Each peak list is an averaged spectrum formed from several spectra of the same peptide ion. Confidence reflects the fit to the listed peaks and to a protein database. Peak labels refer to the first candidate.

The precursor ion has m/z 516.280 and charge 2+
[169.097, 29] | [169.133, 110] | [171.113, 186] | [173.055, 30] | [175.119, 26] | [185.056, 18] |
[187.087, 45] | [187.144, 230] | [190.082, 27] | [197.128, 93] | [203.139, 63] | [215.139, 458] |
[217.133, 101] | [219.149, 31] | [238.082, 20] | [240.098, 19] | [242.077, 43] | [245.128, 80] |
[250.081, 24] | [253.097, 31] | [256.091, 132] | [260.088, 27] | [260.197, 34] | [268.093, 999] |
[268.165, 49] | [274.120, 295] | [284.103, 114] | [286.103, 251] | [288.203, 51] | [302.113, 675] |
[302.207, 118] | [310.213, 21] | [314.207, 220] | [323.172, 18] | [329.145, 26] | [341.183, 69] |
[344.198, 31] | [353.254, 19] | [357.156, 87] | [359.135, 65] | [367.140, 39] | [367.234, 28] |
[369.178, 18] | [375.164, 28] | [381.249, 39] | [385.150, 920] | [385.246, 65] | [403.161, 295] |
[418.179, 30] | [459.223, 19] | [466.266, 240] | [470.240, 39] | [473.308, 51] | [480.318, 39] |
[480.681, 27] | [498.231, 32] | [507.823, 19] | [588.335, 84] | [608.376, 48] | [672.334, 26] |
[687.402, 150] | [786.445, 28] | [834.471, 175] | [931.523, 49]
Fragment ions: b2 (169.097); y2-NH3 (173.055); y2 (190.082); y3-NH3 (260.088); b3 (268.165); a4 (353.254); b4 (381.249); b5 (480.318); b6 (608.376)
Sequences that fit:
  APVIVQFSNG [0.90]
Modified residues: none
Formula: C47H74N12O14
Calculated mass: 1030.5447 Da
Matched intensity: 4%
Backbone bonds with an ion: 6 of 9
Source protein: Fructose-bisphosphate aldolase class 2 (fbaA, P0AB71)
Location: 55-64

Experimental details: Taxon: Escherichia coli. Peptides were fragmented with HCD.